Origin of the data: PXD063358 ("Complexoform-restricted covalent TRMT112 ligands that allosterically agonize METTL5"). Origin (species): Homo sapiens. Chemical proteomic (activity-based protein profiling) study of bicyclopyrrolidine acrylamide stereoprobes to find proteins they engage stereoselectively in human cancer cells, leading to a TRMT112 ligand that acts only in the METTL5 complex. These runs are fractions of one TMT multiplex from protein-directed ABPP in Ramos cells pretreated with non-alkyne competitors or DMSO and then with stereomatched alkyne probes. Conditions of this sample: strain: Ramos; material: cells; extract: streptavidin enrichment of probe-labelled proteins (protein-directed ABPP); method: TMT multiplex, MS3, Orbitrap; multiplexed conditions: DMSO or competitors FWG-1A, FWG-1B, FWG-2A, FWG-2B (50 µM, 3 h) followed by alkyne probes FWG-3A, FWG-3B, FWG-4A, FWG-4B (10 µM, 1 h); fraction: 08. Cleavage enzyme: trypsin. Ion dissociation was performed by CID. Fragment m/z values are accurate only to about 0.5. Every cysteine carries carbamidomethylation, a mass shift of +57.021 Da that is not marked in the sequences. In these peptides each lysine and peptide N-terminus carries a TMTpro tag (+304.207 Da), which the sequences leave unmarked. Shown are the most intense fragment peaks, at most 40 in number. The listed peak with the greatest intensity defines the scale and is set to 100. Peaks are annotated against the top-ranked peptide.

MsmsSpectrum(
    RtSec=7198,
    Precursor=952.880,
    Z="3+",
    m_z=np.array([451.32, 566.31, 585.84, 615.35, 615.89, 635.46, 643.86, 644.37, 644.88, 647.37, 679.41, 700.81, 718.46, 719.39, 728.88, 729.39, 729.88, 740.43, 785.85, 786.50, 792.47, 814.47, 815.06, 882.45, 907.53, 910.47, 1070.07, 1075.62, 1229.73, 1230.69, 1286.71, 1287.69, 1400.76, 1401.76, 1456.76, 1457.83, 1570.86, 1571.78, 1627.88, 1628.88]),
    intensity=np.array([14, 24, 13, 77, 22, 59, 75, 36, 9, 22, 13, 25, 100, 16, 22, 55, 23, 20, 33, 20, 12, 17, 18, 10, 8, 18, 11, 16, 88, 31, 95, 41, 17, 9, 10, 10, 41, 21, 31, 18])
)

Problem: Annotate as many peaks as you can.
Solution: y1 +K 451.32; y2 +D 566.31; y3 +I 679.41; y4 +L 792.47; y5 +D 907.53; y7 +PA 1075.62; y9 +PG 1229.73; y9^2 615.35; y10 +G 1286.71; y10^2 643.86; y12 +GI 1456.76; y12^2 728.88; y19^2 1070.07; b3 +TQI 647.37; b4 +A 718.46; b11 1400.76; b12 +G 1457.83; b12^2 729.88; b13 +I 1570.86; b14 +G 1627.88; b14^2 814.47; b16-H2O^2 882.45; b11^2 or y11^2 700.81; b13^2 or y13^2 785.85; b4 13C 719.39; y9 13C 1230.69; b11 13C 1401.76; b13 13C 1571.78; b14 13C 1628.88

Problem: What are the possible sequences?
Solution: TQIAPGSQTVLGIGPGPADLIDK
Match confidence: confident

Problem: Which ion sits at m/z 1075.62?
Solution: That peak, m/z 1075.62, is y7: the last 7 residues (PADLIDK), charge 1+.

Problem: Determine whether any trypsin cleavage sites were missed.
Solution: It has none.

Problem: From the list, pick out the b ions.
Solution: b3, b4, b11, b12, b13 and b14.